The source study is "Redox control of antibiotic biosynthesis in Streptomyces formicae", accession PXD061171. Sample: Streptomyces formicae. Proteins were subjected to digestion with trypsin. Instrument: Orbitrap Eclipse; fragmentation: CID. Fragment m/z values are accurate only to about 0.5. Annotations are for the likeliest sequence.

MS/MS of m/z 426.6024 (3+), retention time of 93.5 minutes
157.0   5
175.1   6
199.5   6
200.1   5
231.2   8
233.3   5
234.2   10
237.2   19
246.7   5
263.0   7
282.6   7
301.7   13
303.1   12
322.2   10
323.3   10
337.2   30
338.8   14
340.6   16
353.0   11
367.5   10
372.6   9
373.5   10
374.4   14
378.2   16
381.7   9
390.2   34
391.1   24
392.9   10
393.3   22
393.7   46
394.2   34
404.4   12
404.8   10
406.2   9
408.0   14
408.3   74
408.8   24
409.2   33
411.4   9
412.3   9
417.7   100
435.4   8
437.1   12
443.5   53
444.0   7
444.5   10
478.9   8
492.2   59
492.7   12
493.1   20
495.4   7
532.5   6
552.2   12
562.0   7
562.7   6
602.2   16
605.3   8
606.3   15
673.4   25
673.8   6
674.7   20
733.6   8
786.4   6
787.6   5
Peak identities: y1 +R = 175.1, y2 +M(ox) = 322.2, y3 +A = 393.3, y4 +V = 492.2, y4++ = 246.7, y5 +L = 605.3, y5++ = 303.1, y6++ +A = 338.8, y7++ +A = 374.4, b3 +(tmtpro)-LLA = 602.2, b4 +A = 673.4, b4++ = 337.2, b5 +L = 786.4, b5++ = 393.7, b6++ +V = 443.5, b7++ +A = 478.9, b8++ +M(ox) = 552.2, y1-H2O = 157.0, a1 = 390.2
Best match: (tmtpro)-LLAALVAM(ox)R, 0.99
Elemental formula: C51[13C]7H105N13[15N]2O14S
Error: -0.6 ppm
Share of listed intensity explained: 36%
Cleavages seen: 7 of 8
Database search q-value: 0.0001
From protein: Circadian input-output histidine kinase CikA (KY5_5876, A0A291QHD3)
Protein positions: 42-50
Residues whose order the peaks leave open: L1-L2